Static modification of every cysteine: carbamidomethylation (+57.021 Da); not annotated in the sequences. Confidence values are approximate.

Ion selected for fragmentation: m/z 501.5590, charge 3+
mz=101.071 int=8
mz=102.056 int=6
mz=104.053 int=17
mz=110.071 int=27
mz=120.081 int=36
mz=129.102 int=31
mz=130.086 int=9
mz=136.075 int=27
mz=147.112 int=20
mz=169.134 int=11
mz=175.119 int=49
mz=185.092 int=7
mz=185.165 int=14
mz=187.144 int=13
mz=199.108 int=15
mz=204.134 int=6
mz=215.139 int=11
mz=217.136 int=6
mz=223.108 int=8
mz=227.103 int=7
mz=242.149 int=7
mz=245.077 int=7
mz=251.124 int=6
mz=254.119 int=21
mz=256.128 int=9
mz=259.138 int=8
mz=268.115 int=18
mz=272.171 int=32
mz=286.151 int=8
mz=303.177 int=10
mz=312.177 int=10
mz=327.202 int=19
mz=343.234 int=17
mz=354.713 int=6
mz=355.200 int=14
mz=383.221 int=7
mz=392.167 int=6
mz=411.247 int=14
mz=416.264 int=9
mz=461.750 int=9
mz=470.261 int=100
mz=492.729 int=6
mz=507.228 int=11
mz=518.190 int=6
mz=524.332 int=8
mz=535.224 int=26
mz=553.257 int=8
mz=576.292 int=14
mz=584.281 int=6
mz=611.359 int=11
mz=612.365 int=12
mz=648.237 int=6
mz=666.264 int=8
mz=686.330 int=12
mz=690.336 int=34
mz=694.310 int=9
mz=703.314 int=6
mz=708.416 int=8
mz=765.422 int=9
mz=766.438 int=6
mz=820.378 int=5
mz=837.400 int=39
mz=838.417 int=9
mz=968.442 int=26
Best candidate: PENGHMFNCIQR
Estimated confidence: 0.99
Molecular formula: C62H95N21O19S2
Precursor mass error: -0.2 ppm
Share of listed intensity explained: 42%
Backbone bonds with an ion: 10 of 11
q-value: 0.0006
Protein: Glutathione S-transferase 3, mitochondrial (Mgst3, Q9CPU4)
Location: 48-59
Observed mass: 1501.655 Da
Peptide ends: one end was not made by the enzyme
Marked peaks:
  101.071 Q immonium
  102.056 E immonium
  104.053 M immonium
  110.071 H immonium
  120.081 F immonium
  175.119 y(1)
  199.108 a(2)
  227.103 b(2)
  268.115 b(5)++
  286.151 y(2)-NH3
  303.177 y(2)
  416.264 y(3)
  507.228 a(5)
  535.224 b(5)
  553.257 y(8)++
  576.292 y(4)
  666.264 b(6)
  690.336 y(5)
  694.310 y(11)-H2O++
  703.314 y(11)++
  820.378 y(6)-NH3
  837.400 y(6)
  968.442 y(7)

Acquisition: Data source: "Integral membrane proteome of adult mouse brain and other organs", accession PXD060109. Material from Mus musculus was analysed. The sample: genotype: wild type; material: skeletal muscle; extract: integral membrane fraction (carbonate-extracted); time: adult. The protease here was trypsin.